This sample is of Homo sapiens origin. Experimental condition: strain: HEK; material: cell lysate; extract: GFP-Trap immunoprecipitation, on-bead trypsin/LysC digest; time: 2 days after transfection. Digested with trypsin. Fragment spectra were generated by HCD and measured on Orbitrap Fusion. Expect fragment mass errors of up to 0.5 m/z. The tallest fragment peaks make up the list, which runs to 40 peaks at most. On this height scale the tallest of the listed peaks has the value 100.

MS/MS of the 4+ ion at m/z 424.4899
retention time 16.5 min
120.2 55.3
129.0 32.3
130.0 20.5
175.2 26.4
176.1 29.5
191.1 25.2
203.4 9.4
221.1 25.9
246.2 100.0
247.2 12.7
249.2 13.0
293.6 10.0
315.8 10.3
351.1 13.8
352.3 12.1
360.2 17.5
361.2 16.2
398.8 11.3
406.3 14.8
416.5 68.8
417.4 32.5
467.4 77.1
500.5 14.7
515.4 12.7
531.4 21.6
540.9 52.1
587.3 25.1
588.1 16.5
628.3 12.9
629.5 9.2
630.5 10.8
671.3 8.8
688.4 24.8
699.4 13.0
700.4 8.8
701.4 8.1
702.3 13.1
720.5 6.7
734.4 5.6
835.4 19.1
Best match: SLPGLASSVKEPLPQAT
Reliability: good, 90%
Mods: none | Theoretical neutral mass: 1693.9251 Da | Mass error: +3.2 ppm | Explained intensity: 19% | Bond coverage: 5 of 16 | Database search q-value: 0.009 | Precursor neutral mass: 1693.930 Da | Order taken from the database: S1-P3, L5-L13, P14-Q15
Annotation:
m/z 120.2: y(1)
m/z 191.1: y(2)
m/z 416.5: y(4)
m/z 671.3: y(13)^2
m/z 699.4: y(14)^2